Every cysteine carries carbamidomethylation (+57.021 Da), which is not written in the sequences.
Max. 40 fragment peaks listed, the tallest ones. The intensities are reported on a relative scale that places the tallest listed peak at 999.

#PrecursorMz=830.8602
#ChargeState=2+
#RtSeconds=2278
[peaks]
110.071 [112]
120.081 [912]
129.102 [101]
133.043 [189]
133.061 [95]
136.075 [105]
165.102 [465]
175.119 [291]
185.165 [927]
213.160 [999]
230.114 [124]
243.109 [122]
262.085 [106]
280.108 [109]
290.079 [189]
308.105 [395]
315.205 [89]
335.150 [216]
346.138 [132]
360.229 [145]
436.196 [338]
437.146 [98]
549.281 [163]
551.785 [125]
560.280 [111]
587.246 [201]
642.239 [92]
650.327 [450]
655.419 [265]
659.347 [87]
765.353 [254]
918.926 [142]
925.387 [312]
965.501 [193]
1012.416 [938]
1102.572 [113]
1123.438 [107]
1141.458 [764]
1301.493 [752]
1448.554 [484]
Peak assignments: 120.081 -> Imm-F, 133.043 -> Imm-C(cam), 175.119 -> y1+, 185.165 -> a2+, 213.160 -> b2+, 262.085 -> int(TC), 290.079 -> int(CE), 308.105 -> int(FC), 335.150 -> y2+, 360.229 -> b3+, 436.196 -> y3+, 437.146 -> int(FCE), 549.281 -> y4+, 642.239 -> y10-H2O++, 650.327 -> y5+, 765.353 -> y6+, 925.387 -> y7+, 1012.416 -> y8+, 1123.438 -> y9-H2O+, 1141.458 -> y9+, 1301.493 -> y10+, 1448.554 -> y11+
Best candidate: VLFCESCDTLTCR (almost certain)
Elemental formula: C67H109N19O24S3
Precursor mass error: +0.2 ppm
Backbone bonds with an ion: 11 of 12
Taxon: Homo sapiens
Neutral mass: 1659.706 Da
Specificity: one end was not made by the enzyme

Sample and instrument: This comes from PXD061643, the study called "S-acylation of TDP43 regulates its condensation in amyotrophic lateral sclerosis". Source species: Homo sapiens. Protease for the digest: trypsin. Spectra were acquired by HCD fragmentation; the instrument was Q Exactive.